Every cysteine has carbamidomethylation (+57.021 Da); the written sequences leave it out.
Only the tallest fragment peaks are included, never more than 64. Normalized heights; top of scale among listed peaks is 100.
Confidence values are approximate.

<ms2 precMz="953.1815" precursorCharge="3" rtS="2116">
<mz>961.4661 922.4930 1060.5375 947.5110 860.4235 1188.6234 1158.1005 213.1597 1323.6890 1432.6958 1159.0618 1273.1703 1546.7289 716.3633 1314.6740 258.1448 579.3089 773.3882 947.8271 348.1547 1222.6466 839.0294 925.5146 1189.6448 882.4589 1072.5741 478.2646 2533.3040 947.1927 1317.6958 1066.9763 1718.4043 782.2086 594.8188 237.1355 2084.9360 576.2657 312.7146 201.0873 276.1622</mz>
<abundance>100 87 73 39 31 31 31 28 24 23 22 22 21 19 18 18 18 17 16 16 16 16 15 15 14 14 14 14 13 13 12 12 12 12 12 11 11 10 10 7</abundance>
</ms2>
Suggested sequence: LVTTKGDKELLIDNEKVTSGHTTTTR (99%)
Modified residues: none
Elemental formula: C121H209N35O44
Calculated monoisotopic mass: 2856.5193 Da
Error: +1.2 ppm
Intensity explained: 57%
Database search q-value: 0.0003
Protein: Fibrinogen alpha chain (FGA, P02672)
Position in protein: 427-452
Neutral mass: 2856.523 Da
Order taken from the database: L1-V2, T3-K5, G6-I12, D13-N14, T25-R26
Peak labels:
961.4661,y9
1060.5375,y10
947.5110,parent-NH3³⁺
860.4235,y8
1188.6234,y11
1158.1005,y21²⁺
213.1597,b2
1546.7289,y14
716.3633,y6
1314.6740,y24-NH3²⁺
258.1448,internal KE
579.3089,y5
773.3882,y7
882.4589,y24³⁺
478.2646,y4
947.1927,parent-H2O³⁺
1317.6958,y12
594.8188,y11²⁺
276.1622,y2

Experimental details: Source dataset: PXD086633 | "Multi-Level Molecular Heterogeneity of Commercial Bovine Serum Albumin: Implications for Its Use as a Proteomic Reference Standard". The sample was taken from Bos taurus. The study characterises molecular heterogeneity of commercial bovine serum albumin preparations used as proteomic reference standards, including co-purified plasma and milk proteins, genetic variants, non-enzymatic modifications and non-specific proteolysis. Preparations from several commercial suppliers were digested and analysed by nanoflow LC-MS/MS, one run per supplier. Digestion enzyme: trypsin. Instrument: Q Exactive, HCD.